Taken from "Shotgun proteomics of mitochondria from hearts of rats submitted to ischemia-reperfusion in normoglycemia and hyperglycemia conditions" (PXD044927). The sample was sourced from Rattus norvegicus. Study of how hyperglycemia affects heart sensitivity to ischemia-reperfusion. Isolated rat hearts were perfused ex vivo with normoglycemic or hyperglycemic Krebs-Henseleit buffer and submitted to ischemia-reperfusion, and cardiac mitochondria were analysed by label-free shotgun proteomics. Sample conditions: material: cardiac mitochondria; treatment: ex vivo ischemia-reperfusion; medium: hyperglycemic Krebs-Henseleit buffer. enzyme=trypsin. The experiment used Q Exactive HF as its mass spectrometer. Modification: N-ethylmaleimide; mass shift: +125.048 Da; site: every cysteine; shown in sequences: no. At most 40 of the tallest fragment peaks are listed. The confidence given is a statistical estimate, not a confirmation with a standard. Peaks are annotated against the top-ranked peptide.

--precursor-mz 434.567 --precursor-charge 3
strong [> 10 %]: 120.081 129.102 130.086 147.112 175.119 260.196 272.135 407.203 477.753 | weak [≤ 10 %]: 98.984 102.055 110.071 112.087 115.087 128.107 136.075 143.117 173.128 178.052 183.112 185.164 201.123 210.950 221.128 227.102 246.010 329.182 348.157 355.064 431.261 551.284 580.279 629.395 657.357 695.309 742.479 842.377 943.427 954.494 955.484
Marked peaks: 129.102 [y1-H2O]; 120.081 [F immonium]; 147.112 [y1]; 260.196 [y2]; 477.753 [y9 2+]; 130.086 [y1-NH3]; 173.128 [a2]; 201.123 [b2]; 551.284 [y10 2+]; 954.494 [y9]; 183.112 [b2-H2O]; 112.087 [R-NH3 immonium]; 580.279 [PGRGPD internal]
Top candidate: VTFPGRGPDDLK (0.90)
Mods: none
Molecular formula: C58H92N16O18
Bonds covered: 4 of 11
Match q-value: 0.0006
Protein: Integrin alpha-7 (Itga7, Q63258)
Organism: Rattus norvegicus